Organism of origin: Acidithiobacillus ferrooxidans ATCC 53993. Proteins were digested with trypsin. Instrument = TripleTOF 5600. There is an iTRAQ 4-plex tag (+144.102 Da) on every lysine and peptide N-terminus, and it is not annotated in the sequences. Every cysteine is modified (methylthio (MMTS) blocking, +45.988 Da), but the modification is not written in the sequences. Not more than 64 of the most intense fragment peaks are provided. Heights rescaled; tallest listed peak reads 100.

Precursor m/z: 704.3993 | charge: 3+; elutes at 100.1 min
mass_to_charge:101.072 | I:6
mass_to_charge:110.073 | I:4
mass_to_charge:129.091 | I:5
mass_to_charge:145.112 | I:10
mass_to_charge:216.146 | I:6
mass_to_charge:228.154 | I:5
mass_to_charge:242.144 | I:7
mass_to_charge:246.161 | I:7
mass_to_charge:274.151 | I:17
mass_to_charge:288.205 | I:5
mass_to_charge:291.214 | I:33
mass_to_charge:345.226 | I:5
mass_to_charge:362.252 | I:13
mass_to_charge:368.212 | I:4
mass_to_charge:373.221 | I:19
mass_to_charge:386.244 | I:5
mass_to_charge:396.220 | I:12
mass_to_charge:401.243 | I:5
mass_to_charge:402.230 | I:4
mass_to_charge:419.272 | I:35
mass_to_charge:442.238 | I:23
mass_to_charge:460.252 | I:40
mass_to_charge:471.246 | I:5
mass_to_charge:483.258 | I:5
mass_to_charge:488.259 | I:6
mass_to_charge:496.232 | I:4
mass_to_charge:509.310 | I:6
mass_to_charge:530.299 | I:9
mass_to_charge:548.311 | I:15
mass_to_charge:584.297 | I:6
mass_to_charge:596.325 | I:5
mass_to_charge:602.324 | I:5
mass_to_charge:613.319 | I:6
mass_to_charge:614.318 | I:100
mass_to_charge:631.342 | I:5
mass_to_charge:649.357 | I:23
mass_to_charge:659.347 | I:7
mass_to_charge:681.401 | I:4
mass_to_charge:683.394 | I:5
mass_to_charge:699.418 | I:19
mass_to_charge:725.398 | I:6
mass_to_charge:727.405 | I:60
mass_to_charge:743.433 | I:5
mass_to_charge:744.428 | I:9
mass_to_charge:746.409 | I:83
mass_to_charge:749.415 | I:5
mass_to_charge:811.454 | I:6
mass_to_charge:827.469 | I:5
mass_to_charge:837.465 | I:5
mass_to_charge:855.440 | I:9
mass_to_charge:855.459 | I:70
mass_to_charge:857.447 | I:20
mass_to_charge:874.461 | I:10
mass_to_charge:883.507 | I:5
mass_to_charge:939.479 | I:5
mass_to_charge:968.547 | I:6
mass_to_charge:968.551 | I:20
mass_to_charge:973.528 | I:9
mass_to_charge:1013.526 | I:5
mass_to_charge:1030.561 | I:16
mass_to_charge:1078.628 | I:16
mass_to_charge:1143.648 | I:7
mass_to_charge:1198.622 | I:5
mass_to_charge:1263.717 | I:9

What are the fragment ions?
mz,ion
291.214,y1 +K
362.252,y2 +A
419.272,y3 +G
548.311,y4 +E
649.357,y5 +T
746.409,y6 +P
874.461,y7 +Q
973.528,y8 +V
1030.561,y9 +G
1143.648,y10 +I
274.151,b1 +E
373.221,b2 +V
460.252,b3 +S
614.318,b5 +PG
727.405,b6 +I
855.459,b7 +Q
968.551,b8 +I
530.299,y4-H2O
631.342,y5-H2O
857.447,y7-NH3
1013.526,y9-NH3
442.238,b3-H2O
596.325,b5-H2O
837.465,b7-H2O
246.161,a1
345.226,a2
699.418,a6
827.469,a7
396.220,internal-PGIQ
509.310,internal-PGIQI
101.072,imm. Q

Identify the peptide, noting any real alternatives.
EVSPGIQIIGVQPTEGAK
Assignment confidence: 99%

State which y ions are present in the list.
y1, y2, y3, y4, y5, y6, y7, y8, y9 and y10.